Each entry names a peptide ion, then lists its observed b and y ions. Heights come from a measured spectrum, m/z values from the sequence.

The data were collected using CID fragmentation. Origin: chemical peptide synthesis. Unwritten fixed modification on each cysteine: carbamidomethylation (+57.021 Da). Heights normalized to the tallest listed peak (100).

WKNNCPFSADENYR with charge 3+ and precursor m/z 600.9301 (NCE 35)
<peaks>
#1 175.119  3 (y1)
#2 215.116  2 (b3 2+)
#3 226.616  3 (y3 2+)
#4 272.137  5 (b4 2+)
#5 315.182  7 (b2)
#6 338.182  9 (y2)
#7 348.651  2 (y5 2+)
#8 352.153  6 (b5 2+)
#9 384.170  8 (y6 2+)
#10 400.679  8 (b6 2+)
#11 427.686  15 (y7 2+)
#12 429.224  6 (b3)
#13 452.225  29 (y3)
#14 474.213  31 (b7 2+)
#15 501.220  15 (y8 2+)
#16 517.729  21 (b8 2+)
#17 543.267  22 (b4)
#18 549.746  100 (y9 2+)
#19 553.248  29 (b9 2+)
#20 581.268  51 (y4)
#21 610.761  9 (b10 2+)
#22 629.761  19 (y10 2+)
#23 675.283  9 (b11 2+)
#24 686.783  23 (y11 2+)
#25 696.295  69 (y5)
#26 703.298  35 (b5)
#27 732.304  10 (b12 2+)
#28 743.804  17 (y12 2+)
#29 767.332  77 (y6)
#30 800.351  14 (b6)
#31 807.852  22 (y13 2+)
#32 813.836  11 (b13 2+)
#33 854.364  79 (y7)
#34 947.419  11 (b7)
#35 1001.432  6 (y8)
#36 1034.451  3 (b8)
#37 1098.485  9 (y9)
</peaks>

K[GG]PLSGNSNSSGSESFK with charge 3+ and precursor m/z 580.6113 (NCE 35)
<peaks>
#1 227.145  2 (b3 2+)
#2 255.632  1 (y4 2+)
#3 270.661  1 (b4 2+)
#4 294.181  6 (y2)
#5 299.148  2 (y5 2+)
#6 340.198  8 (b2)
#7 356.193  7 (b6 2+)
#8 371.174  10 (y7 2+)
#9 381.213  11 (y3)
#10 399.709  18 (b7 2+)
#11 414.690  15 (y8 2+)
#12 453.282  13 (b3)
#13 456.730  34 (b8 2+)
#14 471.712  14 (y9 2+)
#15 500.246  54 (b9 2+)
#16 510.256  12 (y4)
#17 515.228  15 (y10 2+)
#18 540.314  14 (b4)
#19 543.762  33 (b10 2+)
#20 572.249  35 (y11 2+)
#21 597.336  20 (b5)
#22 600.760  3 (y12 2+)
#23 615.789  5 (b12 2+)
#24 644.276  7 (y13 2+)
#25 654.309  99 (y6)
#26 680.310  9 (b13 2+)
#27 700.818  8 (y14 2+)
#28 711.378  26 (b6)
#29 723.826  12 (b14 2+)
#30 741.341  100 (y7)
#31 749.344  8 (y15 2+)
#32 797.361  8 (b15 2+)
#33 798.410  20 (b7)
#34 828.373  51 (y8)
#35 912.453  11 (b8)
#36 942.416  11 (y9)
#37 999.485  2 (b9)
#38 1029.448  1 (y10)
</peaks>

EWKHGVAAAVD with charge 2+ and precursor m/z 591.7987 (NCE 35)
<peaks>
#1 233.113  10 (y2)
#2 304.150  5 (y3)
#3 316.129  6 (b2)
#4 319.656  3 (b5 2+)
#5 369.190  2 (b6 2+)
#6 370.190  5 (y8 2+)
#7 375.187  8 (y4)
#8 404.709  3 (b7 2+)
#9 434.238  6 (y9 2+)
#10 440.227  10 (b8 2+)
#11 444.224  9 (b3)
#12 446.225  7 (y5)
#13 475.746  34 (b9 2+)
#14 525.280  100 (b10 2+)
#15 527.277  31 (y10 2+)
#16 545.293  18 (y6)
#17 581.283  10 (b4)
#18 602.314  2 (y7)
#19 638.305  1 (b5)
#20 737.373  12 (b6)
#21 739.373  20 (y8)
#22 808.410  11 (b7)
#23 867.468  15 (y9)
#24 879.447  16 (b8)
#25 950.484  15 (b9)
#26 1049.553  3 (b10)
#27 1053.548  2 (y10)
</peaks>

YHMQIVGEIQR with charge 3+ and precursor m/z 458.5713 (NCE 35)
<peaks>
#1 175.119  3 (y1)
#2 208.634  1 (y3 2+)
#3 301.666  15 (y5 2+)
#4 303.178  10 (y2)
#5 337.160  7 (b5 2+)
#6 351.201  20 (y6 2+)
#7 386.694  100 (b6 2+)
#8 407.743  1 (y7 2+)
#9 415.205  12 (b7 2+)
#10 416.262  18 (y3)
#11 432.170  1 (b3)
#12 471.772  3 (y8 2+)
#13 479.726  13 (b8 2+)
#14 536.268  13 (b9 2+)
#15 537.292  2 (y9 2+)
#16 545.304  9 (y4)
#17 560.229  5 (b4)
#18 600.298  7 (b10 2+)
#19 602.326  97 (y5)
#20 673.313  35 (b5)
#21 701.394  8 (y6)
#22 772.381  10 (b6)
#23 829.403  1 (b7)
#24 958.445  2 (b8)
</peaks>

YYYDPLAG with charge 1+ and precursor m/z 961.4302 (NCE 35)
<peaks>
#1 327.134  1 (b2)
#2 357.213  15 (y4)
#3 472.240  4 (y5)
#4 605.224  6 (b4)
#5 635.304  4 (y6)
#6 702.277  3 (b5)
#7 815.361  25 (b6)
#8 886.398  100 (b7)
</peaks>

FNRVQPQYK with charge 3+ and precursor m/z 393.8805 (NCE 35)
<peaks>
#1 209.614  2 (b3 2+)
#2 259.148  8 (b4 2+)
#3 262.119  5 (b2)
#4 268.147  41 (y4 2+)
#5 310.176  3 (y2)
#6 323.177  49 (b5 2+)
#7 371.703  3 (b6 2+)
#8 418.220  3 (b3)
#9 435.733  2 (b7 2+)
#10 438.235  1 (y3)
#11 459.761  31 (y7 2+)
#12 517.288  72 (b4)
#13 535.287  100 (y4)
#14 645.347  7 (b5)
#15 663.346  3 (y5)
</peaks>

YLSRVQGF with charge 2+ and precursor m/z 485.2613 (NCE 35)
<peaks>
#1 166.086  13 (y1)
#2 223.108  7 (y2)
#3 277.155  9 (b2)
#4 374.211  22 (b6 2+)
#5 402.722  100 (b7 2+)
#6 403.730  24 (y7 2+)
#7 450.235  2 (y4)
#8 619.356  4 (b5)
#9 693.368  29 (y6)
#10 747.415  9 (b6)
#11 804.436  4 (b7)
</peaks>